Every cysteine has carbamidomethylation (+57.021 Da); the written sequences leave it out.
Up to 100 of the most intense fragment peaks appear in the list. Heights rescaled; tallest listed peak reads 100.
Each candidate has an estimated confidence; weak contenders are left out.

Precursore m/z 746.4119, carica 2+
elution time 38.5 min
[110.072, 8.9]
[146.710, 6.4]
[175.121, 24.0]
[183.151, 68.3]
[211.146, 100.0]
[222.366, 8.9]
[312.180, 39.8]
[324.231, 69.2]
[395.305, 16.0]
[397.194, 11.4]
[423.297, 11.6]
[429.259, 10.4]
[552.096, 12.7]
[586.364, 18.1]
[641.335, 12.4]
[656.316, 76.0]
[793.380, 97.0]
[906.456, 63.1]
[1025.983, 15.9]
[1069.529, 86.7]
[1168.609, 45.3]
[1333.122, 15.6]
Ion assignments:
y1	175.121
y2	312.180
y6	656.316
y7	793.380
y7^2	397.194
y8	906.456
y9	1069.529
y10	1168.609
y11^2	641.335
b2	211.146
b3	324.231
b4	423.297
b5	586.364
a2	183.151
a4	395.305
imm. H	110.072
Call: PIIVYLHGSAEHR
Estimated confidence: almost certain, 99%
Calculated monoisotopic mass: 1490.7994 Da
Precursor error: +6.6 ppm
Explained intensity: 91%
Bonds covered: 8 of 12
Protein: Protein ABHD12B (ABHD12B, Q7Z5M8)
Order not shown by the fragments: P1-I2, G8-E11

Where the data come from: Sample species: Homo sapiens. Fragmentation was carried out by HCD.